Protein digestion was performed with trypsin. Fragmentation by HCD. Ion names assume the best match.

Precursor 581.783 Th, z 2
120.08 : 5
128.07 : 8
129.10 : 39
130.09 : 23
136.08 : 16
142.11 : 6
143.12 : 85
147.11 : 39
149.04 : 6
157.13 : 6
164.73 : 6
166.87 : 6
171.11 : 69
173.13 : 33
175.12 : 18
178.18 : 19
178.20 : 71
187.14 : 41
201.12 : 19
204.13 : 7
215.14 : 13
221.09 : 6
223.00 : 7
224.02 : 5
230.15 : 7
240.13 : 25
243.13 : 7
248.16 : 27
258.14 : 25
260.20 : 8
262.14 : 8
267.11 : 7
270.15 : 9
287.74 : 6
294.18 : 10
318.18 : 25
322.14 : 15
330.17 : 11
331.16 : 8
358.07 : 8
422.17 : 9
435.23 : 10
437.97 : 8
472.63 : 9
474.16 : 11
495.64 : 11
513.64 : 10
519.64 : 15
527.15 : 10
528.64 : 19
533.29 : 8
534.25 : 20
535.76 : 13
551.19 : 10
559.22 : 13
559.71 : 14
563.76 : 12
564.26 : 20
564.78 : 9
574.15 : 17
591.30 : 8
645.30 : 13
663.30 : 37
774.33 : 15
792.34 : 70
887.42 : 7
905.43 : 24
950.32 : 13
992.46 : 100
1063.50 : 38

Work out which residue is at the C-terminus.
That is lysine (K).

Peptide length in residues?
Residue count: 11.

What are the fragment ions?
* 129.10 = y1-H2O
* 130.09 = y1-NH3
* 143.12 = a2
* 147.11 = y1
* 171.11 = b2
* 173.13 = int(SL-CO)
* 201.12 = int(SL)
* 215.14 = int(LE-CO)
* 230.15 = a3
* 240.13 = b3-H2O
* 243.13 = int(LE)
* 258.14 = b3
* 318.18 = y3
* 330.17 = int(SLE)
* 534.25 = y5
* 645.30 = y6-H2O
* 663.30 = y6
* 774.33 = y7-H2O
* 792.34 = y7
* 887.42 = y8-H2O
* 905.43 = y8
* 992.46 = y9
* 1063.50 = y10

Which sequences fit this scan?
1. VASLEESEGNK (prob. 99%)

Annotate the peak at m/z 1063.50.
The peak at m/z 1063.50 belongs to y10, i.e. the last 10 residues (ASLEESEGNK), charge 1+.

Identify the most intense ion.
m/z 992.46, ion y9, the last 9 residues (SLEESEGNK), charge 1+.

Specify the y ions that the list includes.
y1, y3, y5, y6, y7, y8, y9 and y10.

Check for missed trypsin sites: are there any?
None present.